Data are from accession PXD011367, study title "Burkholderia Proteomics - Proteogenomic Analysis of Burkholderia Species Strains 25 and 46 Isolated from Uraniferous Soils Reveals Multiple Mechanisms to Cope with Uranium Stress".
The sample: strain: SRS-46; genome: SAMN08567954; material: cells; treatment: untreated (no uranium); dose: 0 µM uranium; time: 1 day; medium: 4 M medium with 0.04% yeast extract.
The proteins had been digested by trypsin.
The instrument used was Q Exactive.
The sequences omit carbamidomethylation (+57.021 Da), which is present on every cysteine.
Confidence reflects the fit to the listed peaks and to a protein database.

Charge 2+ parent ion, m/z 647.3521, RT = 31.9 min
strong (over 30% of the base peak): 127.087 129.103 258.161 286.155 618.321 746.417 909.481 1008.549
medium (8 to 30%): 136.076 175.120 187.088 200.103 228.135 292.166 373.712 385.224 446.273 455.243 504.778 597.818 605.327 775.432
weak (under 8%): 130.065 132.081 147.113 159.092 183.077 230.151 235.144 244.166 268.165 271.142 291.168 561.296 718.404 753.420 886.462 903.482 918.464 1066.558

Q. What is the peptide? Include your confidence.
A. VWVYKGDTLGR [99%]

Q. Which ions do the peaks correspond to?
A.
m/z 175.120: y1
m/z 446.273: y4
m/z 561.296: y5
m/z 618.321: y6
m/z 746.417: y7
m/z 373.712: y7++
m/z 909.481: y8
m/z 455.243: y8++
m/z 1008.549: y9
m/z 504.778: y9++
m/z 597.818: y10++
m/z 286.155: b2
m/z 385.224: b3
m/z 258.161: a2
m/z 292.166: internal YK
m/z 136.076: Y immonium
m/z 159.092: W immonium

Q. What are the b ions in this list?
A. b2 and b3.